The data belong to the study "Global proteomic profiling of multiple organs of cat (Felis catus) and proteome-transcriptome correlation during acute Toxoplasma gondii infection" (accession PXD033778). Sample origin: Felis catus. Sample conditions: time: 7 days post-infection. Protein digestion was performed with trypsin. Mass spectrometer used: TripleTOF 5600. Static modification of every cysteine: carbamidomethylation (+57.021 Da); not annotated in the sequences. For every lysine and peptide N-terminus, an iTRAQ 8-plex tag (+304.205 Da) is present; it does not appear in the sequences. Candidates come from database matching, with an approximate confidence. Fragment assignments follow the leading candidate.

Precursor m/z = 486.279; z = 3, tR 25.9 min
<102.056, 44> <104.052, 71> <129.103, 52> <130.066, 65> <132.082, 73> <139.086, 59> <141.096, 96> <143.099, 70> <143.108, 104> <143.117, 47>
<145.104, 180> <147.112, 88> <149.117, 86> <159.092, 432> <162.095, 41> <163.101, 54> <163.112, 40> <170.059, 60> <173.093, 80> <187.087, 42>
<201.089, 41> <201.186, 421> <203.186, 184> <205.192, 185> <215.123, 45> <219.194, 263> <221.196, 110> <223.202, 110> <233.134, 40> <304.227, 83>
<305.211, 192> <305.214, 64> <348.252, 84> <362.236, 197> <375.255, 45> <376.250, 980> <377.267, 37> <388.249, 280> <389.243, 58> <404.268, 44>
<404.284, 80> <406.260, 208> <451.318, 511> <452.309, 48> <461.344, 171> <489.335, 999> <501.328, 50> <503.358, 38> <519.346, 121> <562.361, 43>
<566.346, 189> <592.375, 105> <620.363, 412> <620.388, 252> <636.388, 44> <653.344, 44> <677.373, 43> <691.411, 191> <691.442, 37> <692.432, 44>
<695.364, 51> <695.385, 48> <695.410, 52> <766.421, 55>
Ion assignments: 451.318 is y1 +K; 566.346 is y2 +D; 695.385 is y3 +E; 766.421 is y4 +A; 376.250 is b1 +A; 489.335 is b2 +L; 691.411 is b4 +MA; 677.373 is y3-H2O; 348.252 is a1; 461.344 is a2; 592.375 is a3; 173.093 is internal-AE-CO; 201.089 is internal-AE; 102.056 is imm(E); 104.052 is imm(M); 305.211 is tag ion
Assignment: ALMAAEDK
Est. probability: 0.99
PTMs: only the fixed ones
Monoisotopic mass: 1455.8217 Da
Bonds covered: 6 of 7
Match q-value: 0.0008
From protein: Tropomyosin 1 (TPM1, A0ABI7YX75)
Measured neutral mass: 1455.815 Da
Order not shown by the fragments: M3-A4